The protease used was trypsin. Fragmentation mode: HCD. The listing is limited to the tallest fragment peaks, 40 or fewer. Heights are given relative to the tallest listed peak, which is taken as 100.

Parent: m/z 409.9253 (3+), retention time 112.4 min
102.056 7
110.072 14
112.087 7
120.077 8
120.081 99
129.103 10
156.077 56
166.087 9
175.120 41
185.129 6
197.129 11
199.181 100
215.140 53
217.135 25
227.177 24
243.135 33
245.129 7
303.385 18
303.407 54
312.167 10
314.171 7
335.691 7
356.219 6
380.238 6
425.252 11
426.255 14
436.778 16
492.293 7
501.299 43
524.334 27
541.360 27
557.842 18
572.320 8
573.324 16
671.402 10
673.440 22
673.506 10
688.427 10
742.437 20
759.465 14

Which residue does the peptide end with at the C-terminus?
Arginine, i.e. R.

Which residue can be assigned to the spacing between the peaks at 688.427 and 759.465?
A gap of 71.038 fits alanine (A), residue mass 71.037.

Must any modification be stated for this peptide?
No modifications to list.

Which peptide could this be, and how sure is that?
1) IIEIAFPLRR [99%]

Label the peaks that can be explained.
102.056 -> immonium E, 112.087 -> immonium R-NH3, 120.081 -> immonium F, 175.120 -> y1, 185.129 -> int(IA), 199.181 -> a2, 215.140 -> int(IE-CO), 217.135 -> int(FP-CO), 227.177 -> b2, 243.135 -> int(IE), 245.129 -> int(FP), 314.171 -> int(EIA), 356.219 -> b3, 380.238 -> y6^2, 436.778 -> y7^2, 492.293 -> y8-H2O^2, 501.299 -> y8^2, 524.334 -> y4-NH3, 541.360 -> y4, 557.842 -> y9^2, 671.402 -> y5-NH3, 688.427 -> y5, 742.437 -> y6-NH3, 759.465 -> y6

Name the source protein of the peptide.
Glutamate dehydrogenase, mitochondrial (Gdh, P54385), residues 106 to 115.

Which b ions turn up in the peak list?
b2 and b3.